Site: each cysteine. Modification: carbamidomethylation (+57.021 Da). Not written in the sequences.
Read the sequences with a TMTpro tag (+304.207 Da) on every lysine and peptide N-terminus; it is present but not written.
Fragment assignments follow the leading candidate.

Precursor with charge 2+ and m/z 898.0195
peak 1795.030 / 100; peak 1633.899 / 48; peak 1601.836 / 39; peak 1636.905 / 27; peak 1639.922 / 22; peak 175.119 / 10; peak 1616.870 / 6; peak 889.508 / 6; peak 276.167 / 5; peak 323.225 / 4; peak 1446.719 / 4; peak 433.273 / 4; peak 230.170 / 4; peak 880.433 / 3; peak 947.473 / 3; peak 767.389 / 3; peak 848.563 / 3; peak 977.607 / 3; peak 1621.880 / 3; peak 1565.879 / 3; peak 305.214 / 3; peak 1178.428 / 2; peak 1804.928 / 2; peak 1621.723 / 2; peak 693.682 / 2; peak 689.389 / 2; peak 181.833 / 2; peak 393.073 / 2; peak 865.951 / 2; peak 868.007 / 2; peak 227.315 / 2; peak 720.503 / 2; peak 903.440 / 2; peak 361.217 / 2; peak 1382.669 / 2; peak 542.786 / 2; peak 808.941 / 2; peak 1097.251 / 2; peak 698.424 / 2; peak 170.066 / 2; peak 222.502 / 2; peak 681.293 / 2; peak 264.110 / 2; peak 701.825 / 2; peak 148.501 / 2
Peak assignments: 175.119 is y1; 305.214 is tag ion; 433.273 is b1; 689.389 is b3; 720.503 is y3; 848.563 is y4; 889.508 is precursor-NH3++; 947.473 is b5; 977.607 is y5; 1795.030 is precursor
Peptide candidates:
1) QQQEEQLKR 90%
Modifications: only the fixed ones; Elemental formula: C64[13C]14H133N19[15N]4O24; Precursor mass error: -0.0 ppm; From protein: GPN-loop GTPase (GPN1, A0A9F2NP53); Position in protein: 282-290; Organism: Python bivittatus

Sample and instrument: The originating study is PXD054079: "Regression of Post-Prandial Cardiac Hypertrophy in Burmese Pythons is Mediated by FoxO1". Species of origin: Python bivittatus. The sample: material: heart ventricle tissue; mixed: pooled feeding timepoints (TMT multiplex). Enzyme used for proteolysis: trypsin. Acquisition instrument: Q Exactive HF-X. Peaks come from MaxQuant's processed lists, in which most multiply charged fragments are given as 1+.